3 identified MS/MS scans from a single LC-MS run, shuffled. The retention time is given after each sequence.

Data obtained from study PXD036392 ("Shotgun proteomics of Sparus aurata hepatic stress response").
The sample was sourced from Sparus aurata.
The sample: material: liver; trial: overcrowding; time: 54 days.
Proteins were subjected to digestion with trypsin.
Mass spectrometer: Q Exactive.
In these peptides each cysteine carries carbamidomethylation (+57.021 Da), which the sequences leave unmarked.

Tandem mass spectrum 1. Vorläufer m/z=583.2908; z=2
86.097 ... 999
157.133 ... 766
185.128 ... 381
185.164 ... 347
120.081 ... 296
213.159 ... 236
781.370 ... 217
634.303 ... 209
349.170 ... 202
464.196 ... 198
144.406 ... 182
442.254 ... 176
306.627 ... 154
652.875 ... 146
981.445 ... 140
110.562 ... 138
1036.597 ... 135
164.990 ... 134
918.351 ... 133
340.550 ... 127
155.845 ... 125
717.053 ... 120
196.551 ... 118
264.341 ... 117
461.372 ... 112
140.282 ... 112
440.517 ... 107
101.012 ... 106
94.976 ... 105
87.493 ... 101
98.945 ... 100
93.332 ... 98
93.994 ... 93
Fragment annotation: [(86.097, "immonium L/I"), (120.081, "immonium F"), (157.133, "a2"), (185.128, "b2"), (349.170, "y3"), (464.196, "y4"), (634.303, "y6"), (781.370, "y7"), (981.445, "y9")]
Interpretation: ALEAFGLDSDK, 0.99
Retention time: 75.1 min

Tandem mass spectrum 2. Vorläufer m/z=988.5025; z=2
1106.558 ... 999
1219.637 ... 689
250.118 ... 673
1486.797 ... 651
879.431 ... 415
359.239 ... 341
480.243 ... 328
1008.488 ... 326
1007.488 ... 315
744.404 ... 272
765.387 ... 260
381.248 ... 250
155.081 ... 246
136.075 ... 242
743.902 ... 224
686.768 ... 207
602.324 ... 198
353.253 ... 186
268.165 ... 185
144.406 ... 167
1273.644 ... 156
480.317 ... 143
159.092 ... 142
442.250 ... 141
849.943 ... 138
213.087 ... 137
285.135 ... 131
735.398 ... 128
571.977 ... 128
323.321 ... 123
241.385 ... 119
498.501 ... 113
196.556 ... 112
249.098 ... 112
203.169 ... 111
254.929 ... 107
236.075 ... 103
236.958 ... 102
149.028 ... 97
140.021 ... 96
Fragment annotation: [(136.075, "immonium Y"), (155.081, "PG internal"), (213.087, "PD internal"), (250.118, "a2"), (268.165, "PGL internal"), (359.239, "y3"), (381.248, "PGLI internal"), (480.243, "PDPGL internal"), (480.317, "PGLIV internal"), (602.324, "y6"), (743.902, "y14 2+"), (744.404, "y14 2+ isotope"), (765.387, "y7"), (849.943, "y16 2+"), (879.431, "y8"), (1007.488, "y9"), (1008.488, "y9 isotope"), (1106.558, "y10"), (1219.637, "y11"), (1486.797, "y14")]
Interpretation: NYPDPGLIVQNYGADALR, 0.90
Retention time: 121.1 min

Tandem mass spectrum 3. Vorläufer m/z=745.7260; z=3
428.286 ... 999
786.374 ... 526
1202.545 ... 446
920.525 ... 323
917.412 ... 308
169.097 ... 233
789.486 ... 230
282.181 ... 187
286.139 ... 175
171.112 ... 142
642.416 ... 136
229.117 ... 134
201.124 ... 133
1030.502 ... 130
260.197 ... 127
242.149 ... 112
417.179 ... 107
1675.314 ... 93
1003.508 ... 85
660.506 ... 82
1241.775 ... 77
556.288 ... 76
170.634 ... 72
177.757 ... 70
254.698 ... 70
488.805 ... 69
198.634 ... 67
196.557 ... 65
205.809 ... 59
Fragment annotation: [(169.097, "PA internal"), (171.112, "GL internal"), (201.124, "DL-CO internal"), (229.117, "DL internal"), (260.197, "y2"), (282.181, "IPA internal"), (286.139, "DGL internal"), (417.179, "MLGD internal"), (428.286, "y4"), (556.288, "b5"), (642.416, "y6"), (786.374, "b7"), (789.486, "y7"), (917.412, "b8"), (920.525, "y8"), (1030.502, "b9"), (1202.545, "b11")]
Interpretation: NRDGLTEMLGDLMFTIPAIK, 0.90
Retention time: 147.5 min